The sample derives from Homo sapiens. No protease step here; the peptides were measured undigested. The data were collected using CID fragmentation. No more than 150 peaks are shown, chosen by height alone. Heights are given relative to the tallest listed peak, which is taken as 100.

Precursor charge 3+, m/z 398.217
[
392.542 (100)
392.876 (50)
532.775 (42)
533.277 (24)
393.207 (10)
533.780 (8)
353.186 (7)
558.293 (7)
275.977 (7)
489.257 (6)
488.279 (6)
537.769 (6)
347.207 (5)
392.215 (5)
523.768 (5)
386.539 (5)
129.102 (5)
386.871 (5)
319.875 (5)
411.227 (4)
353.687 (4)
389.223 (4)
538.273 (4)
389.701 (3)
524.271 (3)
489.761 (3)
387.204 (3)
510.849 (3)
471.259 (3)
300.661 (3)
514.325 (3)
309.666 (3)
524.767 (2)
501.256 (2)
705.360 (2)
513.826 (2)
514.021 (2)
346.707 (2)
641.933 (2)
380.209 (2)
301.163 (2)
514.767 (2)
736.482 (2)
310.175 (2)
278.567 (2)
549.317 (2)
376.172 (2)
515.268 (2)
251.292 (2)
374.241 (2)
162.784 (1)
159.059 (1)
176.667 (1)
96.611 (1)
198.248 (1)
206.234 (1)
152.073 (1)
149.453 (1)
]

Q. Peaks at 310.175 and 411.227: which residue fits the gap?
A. The residue matching the gap of 101.052 is threonine (T), residue mass 101.048.

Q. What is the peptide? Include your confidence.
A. KSSGKFFTYK (firm)

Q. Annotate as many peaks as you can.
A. y2 (310.175), y3 (411.227), y4 (558.293), y5 (705.360), y5++ (353.186), y8++ (489.257), y9++ (532.775), b5 (488.279), b9++ (523.768), y1-H2O (129.102), b5-NH3 (471.259), b6-NH3++ (309.666), b9-H2O++ (514.767), p-H2O+++ (392.215), p-NH3+++ (392.542), y5++ isotope (353.687), p-NH3+++ isotope (392.876), p-NH3+++ 2nd isotope (393.207), y8++ isotope (489.761), b9-H2O++ isotope (515.268), b9++ isotope (524.271), y9++ isotope (533.277), y9++ 2nd isotope (533.780)

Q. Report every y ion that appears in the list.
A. y2, y3, y4, y5, y8 and y9.